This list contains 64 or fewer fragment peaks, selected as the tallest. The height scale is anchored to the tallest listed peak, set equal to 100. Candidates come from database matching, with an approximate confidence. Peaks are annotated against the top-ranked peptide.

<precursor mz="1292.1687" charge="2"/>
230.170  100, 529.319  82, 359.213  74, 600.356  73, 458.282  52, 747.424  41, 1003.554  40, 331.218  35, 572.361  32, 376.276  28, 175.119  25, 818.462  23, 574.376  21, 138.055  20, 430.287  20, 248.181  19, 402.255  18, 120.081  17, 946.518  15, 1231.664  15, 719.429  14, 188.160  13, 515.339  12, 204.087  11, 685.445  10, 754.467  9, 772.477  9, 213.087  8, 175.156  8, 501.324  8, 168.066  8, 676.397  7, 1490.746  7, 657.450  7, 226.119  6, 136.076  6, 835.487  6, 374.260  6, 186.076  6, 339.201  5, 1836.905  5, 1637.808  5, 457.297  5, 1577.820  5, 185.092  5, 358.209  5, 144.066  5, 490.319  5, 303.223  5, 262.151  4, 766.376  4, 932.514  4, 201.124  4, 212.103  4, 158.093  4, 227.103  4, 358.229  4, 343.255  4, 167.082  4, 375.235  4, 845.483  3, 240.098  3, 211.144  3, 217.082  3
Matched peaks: {"230.170": "tag ion", "529.319": "b3", "359.213": "b1", "600.356": "b4", "458.282": "b2", "747.424": "b5", "1003.554": "y9", "331.218": "a1", "572.361": "a4", "175.119": "y1", "818.462": "b6", "430.287": "a2", "120.081": "imm. F", "946.518": "b7", "1231.664": "y11", "719.429": "a5", "501.324": "a3", "1490.746": "y14", "1836.905": "y17", "1637.808": "y15", "358.209": "y3-NH3", "262.151": "y2", "932.514": "y8", "201.124": "int(LS)", "158.093": "y1-NH3", "375.235": "y3", "845.483": "y7"}
Peptide: (tmt)-EVAAFAQFGSDLDASTQQLLSR
Match confidence: 0.99
Alternative assignments: n/a
PTMs: a TMT 6/10/11-plex tag on the N-terminus
Calculated mass: 2582.3179 Da
Error: +1.9 ppm
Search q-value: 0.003

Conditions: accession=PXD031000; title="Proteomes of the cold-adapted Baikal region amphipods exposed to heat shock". The digesting enzyme was trypsin. Data were collected on Q Exactive. Fragment peaks have been charge-reduced to 1+ wherever their charge could be determined.